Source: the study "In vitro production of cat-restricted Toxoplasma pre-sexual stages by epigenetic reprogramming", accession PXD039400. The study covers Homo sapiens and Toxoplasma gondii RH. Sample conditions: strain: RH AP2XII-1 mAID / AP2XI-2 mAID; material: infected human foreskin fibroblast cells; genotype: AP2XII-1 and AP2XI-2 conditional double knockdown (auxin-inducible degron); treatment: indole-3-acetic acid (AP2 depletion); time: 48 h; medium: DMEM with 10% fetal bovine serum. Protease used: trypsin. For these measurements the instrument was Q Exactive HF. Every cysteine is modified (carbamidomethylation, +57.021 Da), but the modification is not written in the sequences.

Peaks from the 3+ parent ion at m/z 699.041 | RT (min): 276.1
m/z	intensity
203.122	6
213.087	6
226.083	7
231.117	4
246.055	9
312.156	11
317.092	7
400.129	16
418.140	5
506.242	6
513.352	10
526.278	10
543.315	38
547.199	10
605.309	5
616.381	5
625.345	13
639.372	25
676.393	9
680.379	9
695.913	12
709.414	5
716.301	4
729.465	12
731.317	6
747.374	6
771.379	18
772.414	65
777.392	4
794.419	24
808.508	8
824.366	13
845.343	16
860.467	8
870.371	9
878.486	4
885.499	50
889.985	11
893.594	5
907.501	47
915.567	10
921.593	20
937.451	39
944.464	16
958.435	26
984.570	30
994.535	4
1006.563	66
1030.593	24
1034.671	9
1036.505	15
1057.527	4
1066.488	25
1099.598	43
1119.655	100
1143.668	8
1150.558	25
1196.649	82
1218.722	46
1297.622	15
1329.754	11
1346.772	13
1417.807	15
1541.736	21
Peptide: [+27.9949]-GCATFLAQVIVLNHPGEIK
How sure: 0.80
Observed mass: 2094.101 Da
Interpreted peaks: y10 (1119.66); y9 (1006.56); y8 (907.50); y11 (1218.72); y5 (543.32); y7 (794.42); b4-H2O (400.13); y13 (1417.81); y12 (1346.77); y12-NH3 (1329.75); b5-H2O (547.20); y6 (680.38); b2 (246.06); b3 (317.09); b7-H2O (731.32); b4 (418.14); y13 2+ (709.41); y7-NH3 (777.39)